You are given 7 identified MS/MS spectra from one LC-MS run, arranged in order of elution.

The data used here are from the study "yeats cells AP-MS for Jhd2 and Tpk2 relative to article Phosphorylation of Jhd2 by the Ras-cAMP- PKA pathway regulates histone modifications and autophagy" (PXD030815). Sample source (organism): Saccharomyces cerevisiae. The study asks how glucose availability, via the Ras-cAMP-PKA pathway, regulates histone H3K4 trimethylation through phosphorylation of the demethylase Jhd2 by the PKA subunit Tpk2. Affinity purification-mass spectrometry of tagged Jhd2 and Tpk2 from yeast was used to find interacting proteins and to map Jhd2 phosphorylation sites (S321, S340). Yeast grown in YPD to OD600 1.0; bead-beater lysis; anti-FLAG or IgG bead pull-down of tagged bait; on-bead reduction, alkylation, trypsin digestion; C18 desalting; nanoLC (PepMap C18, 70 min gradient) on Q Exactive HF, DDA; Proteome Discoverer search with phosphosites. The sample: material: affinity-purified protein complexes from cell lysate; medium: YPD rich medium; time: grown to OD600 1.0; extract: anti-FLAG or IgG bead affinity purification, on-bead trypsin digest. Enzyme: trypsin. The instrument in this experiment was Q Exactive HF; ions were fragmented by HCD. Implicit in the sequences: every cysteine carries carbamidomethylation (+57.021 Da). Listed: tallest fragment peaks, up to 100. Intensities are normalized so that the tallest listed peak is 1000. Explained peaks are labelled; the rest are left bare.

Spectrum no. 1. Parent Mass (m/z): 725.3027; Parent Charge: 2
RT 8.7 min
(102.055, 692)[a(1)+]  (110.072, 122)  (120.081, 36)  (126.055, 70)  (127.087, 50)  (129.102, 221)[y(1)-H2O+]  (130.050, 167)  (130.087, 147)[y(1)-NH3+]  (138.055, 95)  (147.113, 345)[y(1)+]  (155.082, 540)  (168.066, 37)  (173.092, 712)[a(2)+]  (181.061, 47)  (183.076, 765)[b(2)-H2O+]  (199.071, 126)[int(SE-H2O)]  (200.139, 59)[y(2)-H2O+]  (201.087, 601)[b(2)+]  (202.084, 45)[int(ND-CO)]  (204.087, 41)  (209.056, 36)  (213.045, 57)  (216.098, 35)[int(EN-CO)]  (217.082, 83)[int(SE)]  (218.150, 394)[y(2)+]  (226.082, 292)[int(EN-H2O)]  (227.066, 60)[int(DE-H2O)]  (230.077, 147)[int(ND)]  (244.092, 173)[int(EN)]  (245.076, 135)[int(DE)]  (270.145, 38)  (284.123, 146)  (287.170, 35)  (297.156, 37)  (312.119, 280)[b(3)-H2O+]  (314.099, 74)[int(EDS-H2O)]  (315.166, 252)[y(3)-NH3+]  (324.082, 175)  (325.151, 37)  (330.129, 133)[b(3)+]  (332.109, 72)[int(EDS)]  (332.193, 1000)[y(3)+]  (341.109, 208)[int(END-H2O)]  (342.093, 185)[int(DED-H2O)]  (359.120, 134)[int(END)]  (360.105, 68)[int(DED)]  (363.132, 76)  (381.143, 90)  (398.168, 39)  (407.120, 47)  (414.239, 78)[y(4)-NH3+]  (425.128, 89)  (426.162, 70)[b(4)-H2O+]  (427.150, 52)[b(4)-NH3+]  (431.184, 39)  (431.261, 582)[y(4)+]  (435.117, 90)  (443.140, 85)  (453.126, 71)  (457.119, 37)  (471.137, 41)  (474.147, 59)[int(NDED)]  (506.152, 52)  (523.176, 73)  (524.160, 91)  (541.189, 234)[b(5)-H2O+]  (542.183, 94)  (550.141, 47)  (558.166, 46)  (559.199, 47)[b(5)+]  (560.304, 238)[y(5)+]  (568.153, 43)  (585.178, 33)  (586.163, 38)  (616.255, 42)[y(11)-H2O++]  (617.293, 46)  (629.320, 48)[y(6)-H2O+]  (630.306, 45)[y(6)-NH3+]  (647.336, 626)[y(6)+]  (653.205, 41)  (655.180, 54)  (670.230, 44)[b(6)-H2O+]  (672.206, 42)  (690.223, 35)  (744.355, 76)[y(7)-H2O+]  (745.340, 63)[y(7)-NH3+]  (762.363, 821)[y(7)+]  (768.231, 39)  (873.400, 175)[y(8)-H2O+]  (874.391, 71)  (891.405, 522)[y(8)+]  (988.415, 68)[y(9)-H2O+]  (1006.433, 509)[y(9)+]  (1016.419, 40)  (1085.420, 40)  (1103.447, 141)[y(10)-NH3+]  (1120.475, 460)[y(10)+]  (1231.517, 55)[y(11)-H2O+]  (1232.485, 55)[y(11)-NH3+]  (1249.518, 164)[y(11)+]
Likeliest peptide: EAENDEDSEVNAK
P(correct): 0.99
Also possible: none
Modified residues: none
Calculated monoisotopic mass: 1448.5903 Da
Neutral mass: 1448.591 Da
Order not fixed by the main ion series: E1-A2

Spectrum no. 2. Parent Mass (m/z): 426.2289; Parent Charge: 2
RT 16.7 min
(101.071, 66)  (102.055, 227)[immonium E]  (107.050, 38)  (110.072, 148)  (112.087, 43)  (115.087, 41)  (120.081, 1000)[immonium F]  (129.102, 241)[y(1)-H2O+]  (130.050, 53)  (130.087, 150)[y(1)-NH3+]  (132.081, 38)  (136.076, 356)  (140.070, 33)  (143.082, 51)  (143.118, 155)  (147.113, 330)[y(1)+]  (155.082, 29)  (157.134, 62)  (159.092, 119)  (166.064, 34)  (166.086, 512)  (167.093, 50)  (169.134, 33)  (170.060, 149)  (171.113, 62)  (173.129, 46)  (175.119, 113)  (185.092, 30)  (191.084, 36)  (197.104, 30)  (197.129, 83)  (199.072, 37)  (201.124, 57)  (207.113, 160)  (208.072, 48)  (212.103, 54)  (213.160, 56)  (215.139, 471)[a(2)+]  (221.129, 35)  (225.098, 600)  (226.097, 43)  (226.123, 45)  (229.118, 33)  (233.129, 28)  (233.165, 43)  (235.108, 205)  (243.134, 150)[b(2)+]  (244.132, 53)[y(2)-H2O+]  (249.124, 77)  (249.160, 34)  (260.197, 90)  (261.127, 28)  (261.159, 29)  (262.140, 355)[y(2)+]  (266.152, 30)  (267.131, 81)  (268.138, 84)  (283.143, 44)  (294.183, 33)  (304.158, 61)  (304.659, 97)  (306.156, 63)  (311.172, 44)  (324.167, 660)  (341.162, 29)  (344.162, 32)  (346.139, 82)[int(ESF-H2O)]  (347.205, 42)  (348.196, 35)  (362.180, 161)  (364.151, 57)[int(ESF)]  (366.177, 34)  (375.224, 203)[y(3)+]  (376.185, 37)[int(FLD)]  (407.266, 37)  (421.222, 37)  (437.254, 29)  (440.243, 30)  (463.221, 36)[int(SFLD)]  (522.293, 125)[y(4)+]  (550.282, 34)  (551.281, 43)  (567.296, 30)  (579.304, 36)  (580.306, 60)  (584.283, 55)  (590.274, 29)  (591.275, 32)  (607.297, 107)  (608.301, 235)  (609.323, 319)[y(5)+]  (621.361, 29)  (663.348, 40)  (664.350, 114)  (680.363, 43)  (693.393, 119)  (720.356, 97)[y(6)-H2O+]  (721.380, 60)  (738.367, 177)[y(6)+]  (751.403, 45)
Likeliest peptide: LESFLDK
P(correct): 0.95
Also possible: none
Modified residues: none
Calculated monoisotopic mass: 850.4436 Da
Neutral mass: 850.443 Da
Order not fixed by the main ion series: none

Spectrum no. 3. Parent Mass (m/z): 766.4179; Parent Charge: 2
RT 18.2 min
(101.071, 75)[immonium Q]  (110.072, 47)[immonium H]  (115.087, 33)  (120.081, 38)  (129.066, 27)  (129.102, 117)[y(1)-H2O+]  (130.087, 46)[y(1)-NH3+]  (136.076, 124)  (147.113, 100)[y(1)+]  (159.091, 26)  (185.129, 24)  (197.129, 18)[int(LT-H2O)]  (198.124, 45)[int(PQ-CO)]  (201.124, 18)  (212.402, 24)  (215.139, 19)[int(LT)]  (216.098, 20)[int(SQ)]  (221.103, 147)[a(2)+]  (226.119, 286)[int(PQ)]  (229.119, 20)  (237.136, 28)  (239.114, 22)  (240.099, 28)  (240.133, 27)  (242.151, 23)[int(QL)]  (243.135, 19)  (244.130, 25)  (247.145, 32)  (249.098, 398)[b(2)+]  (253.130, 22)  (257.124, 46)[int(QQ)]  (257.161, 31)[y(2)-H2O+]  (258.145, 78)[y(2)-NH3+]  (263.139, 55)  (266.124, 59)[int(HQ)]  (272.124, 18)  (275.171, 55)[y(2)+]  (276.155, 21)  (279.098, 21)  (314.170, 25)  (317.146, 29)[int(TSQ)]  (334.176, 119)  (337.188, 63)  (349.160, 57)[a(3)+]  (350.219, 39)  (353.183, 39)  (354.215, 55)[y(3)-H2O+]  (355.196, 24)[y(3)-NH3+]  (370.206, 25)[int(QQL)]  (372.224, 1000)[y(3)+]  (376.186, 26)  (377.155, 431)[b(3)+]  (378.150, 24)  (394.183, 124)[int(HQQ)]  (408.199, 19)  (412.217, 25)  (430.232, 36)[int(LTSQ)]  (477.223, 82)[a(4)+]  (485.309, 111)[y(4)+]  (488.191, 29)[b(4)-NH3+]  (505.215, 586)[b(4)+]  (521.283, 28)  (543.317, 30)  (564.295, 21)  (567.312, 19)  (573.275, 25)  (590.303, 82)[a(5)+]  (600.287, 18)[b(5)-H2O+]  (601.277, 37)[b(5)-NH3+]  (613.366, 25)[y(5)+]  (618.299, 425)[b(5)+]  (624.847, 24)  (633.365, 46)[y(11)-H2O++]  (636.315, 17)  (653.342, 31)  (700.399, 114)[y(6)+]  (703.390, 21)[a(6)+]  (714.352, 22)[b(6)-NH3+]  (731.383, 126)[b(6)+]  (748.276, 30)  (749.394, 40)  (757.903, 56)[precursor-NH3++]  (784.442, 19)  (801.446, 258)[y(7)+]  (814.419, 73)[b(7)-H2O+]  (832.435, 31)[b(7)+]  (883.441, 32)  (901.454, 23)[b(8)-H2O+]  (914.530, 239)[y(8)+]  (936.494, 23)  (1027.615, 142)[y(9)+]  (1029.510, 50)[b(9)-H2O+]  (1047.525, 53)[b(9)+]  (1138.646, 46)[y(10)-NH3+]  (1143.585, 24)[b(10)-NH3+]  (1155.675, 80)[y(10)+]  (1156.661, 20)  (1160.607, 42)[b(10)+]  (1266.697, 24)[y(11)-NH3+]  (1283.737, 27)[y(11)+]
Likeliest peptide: [Gln->pyro-Glu]-QHQQLLTSQLPQK
P(correct): 0.99
Also possible: none
Modified residues: cyclisation to pyroglutamate on the N-terminus
Calculated monoisotopic mass: 1530.8154 Da
Neutral mass: 1530.821 Da
Order not fixed by the main ion series: Q1-H2

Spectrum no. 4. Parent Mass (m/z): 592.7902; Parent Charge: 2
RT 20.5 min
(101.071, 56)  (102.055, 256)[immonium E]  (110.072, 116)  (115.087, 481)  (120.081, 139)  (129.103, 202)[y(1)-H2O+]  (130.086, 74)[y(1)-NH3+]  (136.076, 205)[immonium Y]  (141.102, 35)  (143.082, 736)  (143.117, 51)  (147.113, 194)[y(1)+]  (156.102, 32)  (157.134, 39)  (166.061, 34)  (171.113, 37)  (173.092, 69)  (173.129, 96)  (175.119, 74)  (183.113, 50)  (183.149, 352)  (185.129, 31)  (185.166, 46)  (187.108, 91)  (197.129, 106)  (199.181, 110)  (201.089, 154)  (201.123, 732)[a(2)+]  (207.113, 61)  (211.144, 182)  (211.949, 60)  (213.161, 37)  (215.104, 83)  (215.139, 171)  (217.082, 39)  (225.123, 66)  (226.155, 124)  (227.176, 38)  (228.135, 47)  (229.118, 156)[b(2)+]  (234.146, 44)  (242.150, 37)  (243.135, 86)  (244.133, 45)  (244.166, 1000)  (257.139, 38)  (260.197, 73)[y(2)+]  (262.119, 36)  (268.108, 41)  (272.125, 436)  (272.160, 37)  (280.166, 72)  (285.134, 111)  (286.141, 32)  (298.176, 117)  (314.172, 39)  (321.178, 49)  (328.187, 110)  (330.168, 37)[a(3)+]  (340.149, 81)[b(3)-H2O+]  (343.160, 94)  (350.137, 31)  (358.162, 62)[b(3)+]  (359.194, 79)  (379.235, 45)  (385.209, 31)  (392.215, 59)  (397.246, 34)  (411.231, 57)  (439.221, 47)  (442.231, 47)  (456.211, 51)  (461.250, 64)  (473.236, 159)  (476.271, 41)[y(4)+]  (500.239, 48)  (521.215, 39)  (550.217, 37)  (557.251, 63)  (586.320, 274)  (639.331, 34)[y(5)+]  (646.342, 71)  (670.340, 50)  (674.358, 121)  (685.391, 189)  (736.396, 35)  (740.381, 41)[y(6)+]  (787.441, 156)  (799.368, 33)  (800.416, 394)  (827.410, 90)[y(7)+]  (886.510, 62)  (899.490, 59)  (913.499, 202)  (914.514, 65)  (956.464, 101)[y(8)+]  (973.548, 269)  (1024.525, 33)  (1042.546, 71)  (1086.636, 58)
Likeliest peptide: DIESTYSEIK
P(correct): 0.99
Also possible: none
Modified residues: none
Calculated monoisotopic mass: 1183.5608 Da
Neutral mass: 1183.566 Da
Order not fixed by the main ion series: D1-I2, S7-E8

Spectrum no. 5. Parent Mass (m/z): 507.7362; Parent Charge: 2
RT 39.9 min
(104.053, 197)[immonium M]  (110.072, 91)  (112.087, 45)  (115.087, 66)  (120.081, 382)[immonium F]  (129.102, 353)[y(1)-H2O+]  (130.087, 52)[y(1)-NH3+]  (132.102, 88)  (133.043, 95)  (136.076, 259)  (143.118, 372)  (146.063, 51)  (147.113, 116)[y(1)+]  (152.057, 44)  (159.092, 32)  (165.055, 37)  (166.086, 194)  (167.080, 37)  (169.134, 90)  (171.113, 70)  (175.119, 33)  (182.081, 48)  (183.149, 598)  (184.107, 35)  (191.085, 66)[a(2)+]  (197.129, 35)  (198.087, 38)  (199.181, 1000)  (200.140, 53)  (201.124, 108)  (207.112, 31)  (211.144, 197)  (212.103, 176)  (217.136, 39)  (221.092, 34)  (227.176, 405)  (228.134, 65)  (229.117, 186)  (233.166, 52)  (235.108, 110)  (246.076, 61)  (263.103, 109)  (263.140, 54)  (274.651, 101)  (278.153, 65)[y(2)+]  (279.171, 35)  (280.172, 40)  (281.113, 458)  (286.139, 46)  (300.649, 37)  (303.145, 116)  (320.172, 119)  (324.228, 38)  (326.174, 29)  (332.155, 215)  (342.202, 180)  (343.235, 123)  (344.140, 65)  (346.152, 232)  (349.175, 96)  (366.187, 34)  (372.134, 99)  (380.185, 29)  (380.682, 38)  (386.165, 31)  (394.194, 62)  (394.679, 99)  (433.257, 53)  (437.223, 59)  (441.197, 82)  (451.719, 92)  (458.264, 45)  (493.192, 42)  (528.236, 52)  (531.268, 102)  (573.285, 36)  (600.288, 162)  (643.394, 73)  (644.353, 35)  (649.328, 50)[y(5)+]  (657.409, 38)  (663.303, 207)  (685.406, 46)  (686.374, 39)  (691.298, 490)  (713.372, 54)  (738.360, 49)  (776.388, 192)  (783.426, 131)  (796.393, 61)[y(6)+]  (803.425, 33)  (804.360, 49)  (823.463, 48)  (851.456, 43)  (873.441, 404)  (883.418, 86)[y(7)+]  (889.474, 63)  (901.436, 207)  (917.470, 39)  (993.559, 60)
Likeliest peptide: MSFEELMK
P(correct): 0.90
Also possible: none
Modified residues: none
Calculated monoisotopic mass: 1013.4562 Da
Neutral mass: 1013.458 Da
Order not fixed by the main ion series: E4-L6

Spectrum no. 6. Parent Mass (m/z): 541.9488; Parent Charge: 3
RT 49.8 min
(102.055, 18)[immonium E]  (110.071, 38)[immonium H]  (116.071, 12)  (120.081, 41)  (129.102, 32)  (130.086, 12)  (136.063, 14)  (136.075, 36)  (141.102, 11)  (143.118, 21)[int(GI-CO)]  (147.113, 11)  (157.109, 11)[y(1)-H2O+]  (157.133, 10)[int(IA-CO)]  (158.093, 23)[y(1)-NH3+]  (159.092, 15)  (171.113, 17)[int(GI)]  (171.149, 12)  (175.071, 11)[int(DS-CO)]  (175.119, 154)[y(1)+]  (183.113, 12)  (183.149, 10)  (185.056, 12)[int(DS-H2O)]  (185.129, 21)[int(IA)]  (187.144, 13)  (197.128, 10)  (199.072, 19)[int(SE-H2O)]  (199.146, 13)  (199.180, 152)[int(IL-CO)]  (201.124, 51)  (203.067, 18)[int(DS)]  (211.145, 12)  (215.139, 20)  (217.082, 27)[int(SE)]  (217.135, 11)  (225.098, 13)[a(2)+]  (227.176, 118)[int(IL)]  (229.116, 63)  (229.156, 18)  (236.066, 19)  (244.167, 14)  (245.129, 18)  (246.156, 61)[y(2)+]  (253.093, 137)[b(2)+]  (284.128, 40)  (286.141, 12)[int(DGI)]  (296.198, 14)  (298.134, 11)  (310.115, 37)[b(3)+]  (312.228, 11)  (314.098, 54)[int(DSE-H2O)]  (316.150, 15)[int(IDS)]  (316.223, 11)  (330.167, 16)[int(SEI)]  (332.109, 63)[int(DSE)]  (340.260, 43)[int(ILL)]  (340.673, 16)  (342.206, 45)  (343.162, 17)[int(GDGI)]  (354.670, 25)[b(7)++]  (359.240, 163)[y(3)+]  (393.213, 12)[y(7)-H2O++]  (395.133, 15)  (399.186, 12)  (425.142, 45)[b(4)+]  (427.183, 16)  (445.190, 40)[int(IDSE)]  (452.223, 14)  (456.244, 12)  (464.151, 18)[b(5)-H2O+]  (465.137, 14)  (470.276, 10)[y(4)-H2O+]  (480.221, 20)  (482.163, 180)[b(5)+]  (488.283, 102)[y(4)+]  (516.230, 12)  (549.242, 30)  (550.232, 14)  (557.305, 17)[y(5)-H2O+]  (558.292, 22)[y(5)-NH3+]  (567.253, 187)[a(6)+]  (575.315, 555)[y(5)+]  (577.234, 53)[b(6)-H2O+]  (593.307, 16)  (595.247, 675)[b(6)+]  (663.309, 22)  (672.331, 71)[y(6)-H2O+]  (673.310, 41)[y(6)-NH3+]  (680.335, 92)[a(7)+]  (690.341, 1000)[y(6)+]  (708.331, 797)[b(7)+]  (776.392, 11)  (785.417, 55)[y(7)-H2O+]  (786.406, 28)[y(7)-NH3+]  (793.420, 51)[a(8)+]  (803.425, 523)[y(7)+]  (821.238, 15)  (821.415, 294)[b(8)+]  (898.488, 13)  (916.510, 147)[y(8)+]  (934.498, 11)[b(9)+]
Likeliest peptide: DHGDGILLIDSEIAR
P(correct): 0.99
Also possible: none
Modified residues: none
Calculated monoisotopic mass: 1622.8264 Da
Neutral mass: 1622.825 Da
Order not fixed by the main ion series: D1-H2

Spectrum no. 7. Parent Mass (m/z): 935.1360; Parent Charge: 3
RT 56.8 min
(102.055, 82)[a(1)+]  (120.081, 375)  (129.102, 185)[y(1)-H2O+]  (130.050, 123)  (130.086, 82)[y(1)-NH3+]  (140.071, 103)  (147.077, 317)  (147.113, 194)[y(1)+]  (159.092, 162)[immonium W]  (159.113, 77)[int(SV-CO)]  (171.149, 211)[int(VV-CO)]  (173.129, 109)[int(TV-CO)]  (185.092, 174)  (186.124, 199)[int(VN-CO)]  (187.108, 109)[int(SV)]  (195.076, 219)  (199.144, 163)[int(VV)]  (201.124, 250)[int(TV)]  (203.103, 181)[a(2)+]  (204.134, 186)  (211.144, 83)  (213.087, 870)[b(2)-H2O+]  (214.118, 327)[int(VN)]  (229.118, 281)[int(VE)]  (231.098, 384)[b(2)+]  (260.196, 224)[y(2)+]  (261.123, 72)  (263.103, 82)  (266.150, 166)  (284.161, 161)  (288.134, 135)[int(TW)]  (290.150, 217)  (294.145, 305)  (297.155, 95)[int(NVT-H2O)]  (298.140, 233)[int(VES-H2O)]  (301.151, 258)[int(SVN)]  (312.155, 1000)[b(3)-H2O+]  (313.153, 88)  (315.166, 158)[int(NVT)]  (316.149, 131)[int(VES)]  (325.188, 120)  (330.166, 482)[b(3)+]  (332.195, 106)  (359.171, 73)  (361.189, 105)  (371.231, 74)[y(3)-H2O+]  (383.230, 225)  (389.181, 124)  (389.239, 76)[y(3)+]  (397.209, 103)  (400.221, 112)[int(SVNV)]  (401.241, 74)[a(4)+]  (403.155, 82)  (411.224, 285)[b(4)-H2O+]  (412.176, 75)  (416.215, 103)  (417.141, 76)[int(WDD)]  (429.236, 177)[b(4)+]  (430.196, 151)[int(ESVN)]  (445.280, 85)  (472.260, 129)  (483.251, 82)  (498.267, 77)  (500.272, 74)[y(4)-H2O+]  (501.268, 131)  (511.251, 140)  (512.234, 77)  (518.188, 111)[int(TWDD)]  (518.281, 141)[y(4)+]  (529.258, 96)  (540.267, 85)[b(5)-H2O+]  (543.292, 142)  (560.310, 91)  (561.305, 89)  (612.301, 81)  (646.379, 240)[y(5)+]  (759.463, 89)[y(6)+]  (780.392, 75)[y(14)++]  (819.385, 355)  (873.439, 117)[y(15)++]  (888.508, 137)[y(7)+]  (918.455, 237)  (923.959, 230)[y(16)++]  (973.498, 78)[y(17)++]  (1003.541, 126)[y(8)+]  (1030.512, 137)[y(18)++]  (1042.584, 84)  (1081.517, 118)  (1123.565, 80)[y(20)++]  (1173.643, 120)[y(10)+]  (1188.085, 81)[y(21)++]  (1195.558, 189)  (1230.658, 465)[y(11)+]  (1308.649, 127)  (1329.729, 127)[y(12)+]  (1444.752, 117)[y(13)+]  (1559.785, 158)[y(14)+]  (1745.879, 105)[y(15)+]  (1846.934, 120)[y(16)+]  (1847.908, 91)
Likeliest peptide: ETVVESVNVTWDDVGGLDEIKEELK
P(correct): 0.99
Also possible: none
Modified residues: none
Calculated monoisotopic mass: 2802.3811 Da
Neutral mass: 2802.386 Da
Order not fixed by the main ion series: E1-T2, S6-V7, G16-L17